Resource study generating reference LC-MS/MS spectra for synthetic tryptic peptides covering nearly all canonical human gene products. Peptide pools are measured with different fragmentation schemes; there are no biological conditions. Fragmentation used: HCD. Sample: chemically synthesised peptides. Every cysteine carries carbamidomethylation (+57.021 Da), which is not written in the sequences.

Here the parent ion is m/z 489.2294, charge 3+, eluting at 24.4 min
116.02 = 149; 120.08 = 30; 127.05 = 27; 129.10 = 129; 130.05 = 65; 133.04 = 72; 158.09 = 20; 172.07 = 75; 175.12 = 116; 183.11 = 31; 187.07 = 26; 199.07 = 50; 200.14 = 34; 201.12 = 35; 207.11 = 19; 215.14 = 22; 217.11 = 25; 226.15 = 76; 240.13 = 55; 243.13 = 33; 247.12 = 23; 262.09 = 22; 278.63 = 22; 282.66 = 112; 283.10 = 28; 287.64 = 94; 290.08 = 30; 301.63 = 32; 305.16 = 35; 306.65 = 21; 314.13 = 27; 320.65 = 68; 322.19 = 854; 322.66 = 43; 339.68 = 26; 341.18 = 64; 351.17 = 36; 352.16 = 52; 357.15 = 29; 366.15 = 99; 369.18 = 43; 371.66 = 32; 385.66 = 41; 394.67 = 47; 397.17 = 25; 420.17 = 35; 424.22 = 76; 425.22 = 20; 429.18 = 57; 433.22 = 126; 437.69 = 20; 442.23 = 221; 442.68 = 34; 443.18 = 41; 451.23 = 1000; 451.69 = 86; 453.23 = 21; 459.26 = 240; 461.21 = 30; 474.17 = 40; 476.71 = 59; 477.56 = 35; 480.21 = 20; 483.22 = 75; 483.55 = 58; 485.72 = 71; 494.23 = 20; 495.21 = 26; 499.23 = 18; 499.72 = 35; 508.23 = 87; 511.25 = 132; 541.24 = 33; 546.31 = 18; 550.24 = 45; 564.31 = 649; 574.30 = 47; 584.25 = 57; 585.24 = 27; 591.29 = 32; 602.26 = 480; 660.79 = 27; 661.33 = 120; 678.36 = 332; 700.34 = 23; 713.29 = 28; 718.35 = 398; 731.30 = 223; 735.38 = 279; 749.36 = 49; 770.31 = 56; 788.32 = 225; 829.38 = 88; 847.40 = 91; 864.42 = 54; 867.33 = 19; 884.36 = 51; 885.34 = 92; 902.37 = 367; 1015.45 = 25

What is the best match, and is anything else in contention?
1. KPDTCEGNLEFR, probability 0.99

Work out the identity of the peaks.
y1: 175.12
y2: 322.19
y3: 451.23
y4: 564.31
y4^2: 282.66
y5: 678.36
y5^2: 339.68
y6: 735.38
y7: 864.42
b2: 226.15
b3: 341.18
b4: 442.23
b5: 602.26
b5^2: 301.63
b6: 731.30
b6^2: 366.15
b7: 788.32
b7^2: 394.67
b8: 902.37
b8^2: 451.69
b9: 1015.45
b9^2: 508.23
y1-NH3: 158.09
y2-NH3: 305.16
y3-H2O: 433.22
y3-H2O^2: 217.11
y4-H2O: 546.31
y5-NH3: 661.33
y6-NH3: 718.35
y7-NH3: 847.40
b4-H2O: 424.22
b5-H2O: 584.25
b6-H2O: 713.29
b6-H2O^2: 357.15
b7-H2O: 770.31
b7-H2O^2: 385.66
b8-H2O: 884.36
b8-NH3: 885.34
b8-H2O^2: 442.68
b8-NH3^2: 443.18
b9-H2O^2: 499.23
b9-NH3^2: 499.72
precursor-H2O^3: 483.22
precursor-NH3^3: 483.55
int(GN): 172.07
int(EG): 187.07
int(LE-CO): 215.14
int(LE): 243.13
int(TC): 262.09
int(CE): 290.08
int(PDTC): 474.17
imm(F): 120.08
imm(C(cam)): 133.04

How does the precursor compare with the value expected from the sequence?
The deviation from the calculated m/z of 489.2295 is -0.2 ppm.